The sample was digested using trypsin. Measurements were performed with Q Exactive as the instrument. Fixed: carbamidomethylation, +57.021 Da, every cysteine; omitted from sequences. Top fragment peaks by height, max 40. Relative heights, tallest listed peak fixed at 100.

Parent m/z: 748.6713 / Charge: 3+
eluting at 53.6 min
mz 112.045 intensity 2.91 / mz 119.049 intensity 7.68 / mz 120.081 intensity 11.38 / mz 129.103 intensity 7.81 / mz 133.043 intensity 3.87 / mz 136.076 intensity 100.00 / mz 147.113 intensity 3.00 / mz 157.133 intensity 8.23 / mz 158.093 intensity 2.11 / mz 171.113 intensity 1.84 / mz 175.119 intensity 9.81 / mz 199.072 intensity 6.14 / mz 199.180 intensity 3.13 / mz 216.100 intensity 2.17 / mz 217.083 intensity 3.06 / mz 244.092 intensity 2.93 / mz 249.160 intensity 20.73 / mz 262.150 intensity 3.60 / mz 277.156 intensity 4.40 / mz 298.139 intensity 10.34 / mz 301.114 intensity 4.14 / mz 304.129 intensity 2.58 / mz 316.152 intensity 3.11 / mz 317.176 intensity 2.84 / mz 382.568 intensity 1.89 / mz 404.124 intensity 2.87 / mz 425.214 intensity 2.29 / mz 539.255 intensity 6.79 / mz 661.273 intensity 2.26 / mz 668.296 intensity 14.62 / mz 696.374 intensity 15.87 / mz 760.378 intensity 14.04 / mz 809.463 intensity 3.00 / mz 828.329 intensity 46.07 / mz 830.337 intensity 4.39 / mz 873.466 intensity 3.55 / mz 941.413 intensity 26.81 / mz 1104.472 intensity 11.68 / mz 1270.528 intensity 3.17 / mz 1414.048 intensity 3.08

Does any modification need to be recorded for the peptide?
No, none.

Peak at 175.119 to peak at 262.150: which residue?
Difference 87.031, in line with serine (S) (residue mass 87.032).

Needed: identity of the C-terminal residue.
Arginine, R.

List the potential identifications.
YLENEGLYGTYICENYSR (prob. 99%)

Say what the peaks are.
175.119,y1
262.150,y2
425.214,y3
539.255,y4
668.296,y5
828.329,y6
941.413,y7
1104.472,y8
277.156,b2
158.093,y1-NH3
249.160,a2
171.113,int(GL)
216.100,int(EN-CO)
244.092,int(EN)
301.114,int(NEG)
404.124,int(CEN)
133.043,imm C(cam)
136.076,imm Y

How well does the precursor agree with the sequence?
A theoretical m/z of 748.6686 puts the error at +3.5 ppm.

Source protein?
Ribonucleoside-diphosphate reductase (nrdA, S6A803, Treponema pedis), residues 232 to 249.